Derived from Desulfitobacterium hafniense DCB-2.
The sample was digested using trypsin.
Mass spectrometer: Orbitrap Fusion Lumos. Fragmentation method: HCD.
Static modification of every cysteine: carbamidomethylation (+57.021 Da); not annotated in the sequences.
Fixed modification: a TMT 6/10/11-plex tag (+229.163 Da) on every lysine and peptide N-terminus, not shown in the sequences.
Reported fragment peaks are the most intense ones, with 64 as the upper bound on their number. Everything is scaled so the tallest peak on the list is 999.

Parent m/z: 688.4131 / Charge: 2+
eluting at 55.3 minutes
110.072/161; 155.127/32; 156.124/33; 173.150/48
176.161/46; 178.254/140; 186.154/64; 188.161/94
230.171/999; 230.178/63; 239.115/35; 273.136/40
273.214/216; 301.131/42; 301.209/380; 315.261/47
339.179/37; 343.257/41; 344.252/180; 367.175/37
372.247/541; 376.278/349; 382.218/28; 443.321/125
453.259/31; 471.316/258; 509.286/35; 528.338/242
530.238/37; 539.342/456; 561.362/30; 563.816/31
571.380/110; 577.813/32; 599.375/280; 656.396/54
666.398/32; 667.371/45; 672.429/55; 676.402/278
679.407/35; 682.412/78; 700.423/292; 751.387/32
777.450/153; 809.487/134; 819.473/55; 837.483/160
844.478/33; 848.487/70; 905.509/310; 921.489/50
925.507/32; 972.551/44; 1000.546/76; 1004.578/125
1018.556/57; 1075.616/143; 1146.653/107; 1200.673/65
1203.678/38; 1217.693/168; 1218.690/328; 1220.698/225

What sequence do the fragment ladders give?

For precursor m/z 688.4131 and charge 2+: neutral mass 1374.812 Da.

y series (read from the C-terminus; start 19.018, water plus a proton):
y1 376.278: +357.260 = K(+229.16)
y2 539.342: +163.064 = Y
y3 676.402: +137.060 = H
y4 777.450: +101.048 = T
y5 848.487: +71.037 = A
y6 905.509: +57.022 = G
y7 1004.578: +99.069 = V
y8 1075.616: +71.038 = A
Taking the last y ion from MH+ leaves 300.20 = A with the terminal +229.16

b ions read from the N-terminal end; the starting point is a proton (1.007):
b1 301.209: +300.202 = A with the terminal +229.16
b2 372.247: +71.038 = A
b3 471.316: +99.069 = V
b4 528.338: +57.022 = G
b5 599.375: +71.037 = A
b6 700.423: +101.048 = T
b7 837.483: +137.060 = H
b8 1000.546: +163.063 = Y
Subtracting water and the last b ion from MH+: 357.26 = K(+229.16)

It matches AAVGATHYK, which is 1374.803 Da by calculation.

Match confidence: 99%
Identified fragments:
- immonium H, 110.072
- cleaved tag, 230.171
- internal-TH, 239.115
- internal-HY-CO, 273.136
- a1, 273.214
- internal-HY, 301.131
- b1, 301.209
- a2, 344.252
- internal-GATH, 367.175
- b2, 372.247
- y1, 376.278
- a3, 443.321
- y6^2, 453.259
- b3, 471.316
- b4, 528.338
- y2, 539.342
- a5, 571.380
- b5, 599.375
- a6, 672.429
- y3, 676.402
- p-H2O^2, 679.407
- b6-H2O, 682.412
- b6, 700.423
- y4, 777.450
- a7, 809.487
- b7-H2O, 819.473
- b7, 837.483
- y5, 848.487
- y6, 905.509
- a8, 972.551
- b8, 1000.546
- y7, 1004.578
- y8, 1075.616